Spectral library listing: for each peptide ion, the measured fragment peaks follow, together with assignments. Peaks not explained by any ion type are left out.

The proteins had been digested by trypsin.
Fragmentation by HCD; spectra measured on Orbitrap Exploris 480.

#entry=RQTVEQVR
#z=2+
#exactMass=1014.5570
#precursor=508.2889
Product m/z;Abund;assignment
157.110;7;y1-18
158.093;5;y1-17
175.120;37;y1
402.246;8;y3
485.282;7;b4
499.288;24;precursor-18(2+)
499.778;100;precursor-17(2+)
614.331;15;b5
731.418;10;y6
742.389;15;b6
813.460;14;a7
841.457;18;b7
859.472;15;y7
P(correct): 99%

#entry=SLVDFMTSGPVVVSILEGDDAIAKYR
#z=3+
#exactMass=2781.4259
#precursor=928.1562
Product m/z;Abund;assignment
120.081;23;immonium F
173.129;83;a2
201.125;100;b2
235.110;7;DF-28 internal
263.104;7;DF internal
296.199;7;PVV internal
300.194;17;b3
338.185;12;y2
341.185;7;SGPV internal
362.173;12;VDF internal
394.143;6;DFM internal
397.211;12;b4-18
415.223;27;b4
466.282;7;y3
495.192;6;DFMT internal
534.294;11;a5
537.316;21;y4
544.280;13;b5-18
562.288;19;b5
693.331;6;b6
721.443;23;y6
775.408;8;y14(2+)
824.951;7;y15(2+)
836.466;11;y7
923.022;20;y17(2+)
923.522;26;y17(2+) M+1
951.522;42;y18(2+)
995.048;39;y19(2+)
1008.512;50;y9
1037.069;6;y20-17(2+)
1045.573;52;y20(2+)
1046.069;75;y20(2+) M+1
1111.099;37;y21(2+)
1137.565;41;y10
1184.625;13;y22(2+)
1185.132;23;y22(2+) M+1
1233.628;6;b12
1242.139;18;y23(2+)
1242.637;35;y23(2+) M+1
1250.643;53;y11
1291.669;7;y24(2+)
1363.731;15;y12
1450.761;62;y13
1549.825;40;y14
1648.901;14;y15
P(correct): 99%